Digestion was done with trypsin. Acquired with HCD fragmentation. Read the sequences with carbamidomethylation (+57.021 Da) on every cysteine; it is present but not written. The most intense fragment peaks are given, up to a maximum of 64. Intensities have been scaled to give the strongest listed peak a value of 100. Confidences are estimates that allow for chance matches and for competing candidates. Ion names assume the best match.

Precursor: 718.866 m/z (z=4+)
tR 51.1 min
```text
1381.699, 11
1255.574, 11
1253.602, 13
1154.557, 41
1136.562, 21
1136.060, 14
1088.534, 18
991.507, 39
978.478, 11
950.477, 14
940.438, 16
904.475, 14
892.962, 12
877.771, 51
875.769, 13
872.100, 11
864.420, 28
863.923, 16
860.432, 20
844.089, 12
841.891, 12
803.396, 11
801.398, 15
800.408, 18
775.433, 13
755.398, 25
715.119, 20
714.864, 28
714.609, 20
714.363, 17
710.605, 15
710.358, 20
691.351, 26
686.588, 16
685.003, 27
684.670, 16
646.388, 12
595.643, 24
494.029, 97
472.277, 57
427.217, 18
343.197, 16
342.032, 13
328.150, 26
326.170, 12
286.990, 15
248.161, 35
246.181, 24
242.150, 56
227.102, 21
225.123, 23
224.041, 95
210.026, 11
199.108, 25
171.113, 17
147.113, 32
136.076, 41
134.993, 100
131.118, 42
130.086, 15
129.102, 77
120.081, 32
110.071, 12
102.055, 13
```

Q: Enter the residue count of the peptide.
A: Its length is 23 residues.

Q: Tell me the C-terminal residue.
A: K, that is, lysine.

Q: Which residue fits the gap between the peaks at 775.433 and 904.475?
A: Gap 129.042: glutamate (E), residue mass 129.043.

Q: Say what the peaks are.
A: {"y1-H2O+": 129.102, "b2+": 242.150, "y21+++": 877.771, "imm Y": 136.076, "y8+": 991.507, "y2+": 248.161, "imm F": 120.081, "y1+": 147.113, "precursor-NH3++++ M+1": 714.864, "y11++": 691.351, "y12++": 755.398, "y14+++": 595.643, "b2-NH3+": 225.123, "y9-H2O+": 1136.562, "precursor-NH3++++ M+2": 715.119, "precursor-NH3++++": 714.609, "y19+++": 800.408, "b9+": 1088.534, "precursor-H2O++++": 714.363, "b3+": 343.197, "y1-NH3+": 130.086, "y15++": 950.477, "y7+": 904.475, "y18++": 1136.060, "y6+": 775.433, "imm E": 102.055, "b21+++": 875.769, "y20+++": 844.089, "y14++": 892.962, "y5+": 646.388, "b3-NH3+": 326.170, "y11+": 1381.699, "b13++": 803.396}

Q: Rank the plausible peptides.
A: LQTMKEELDFQKNIYSEELRETK
Match confidence: 99%

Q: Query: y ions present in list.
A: y1, y2, y5, y6, y7, y8, y11, y12, y14, y15, y18, y19, y20 and y21.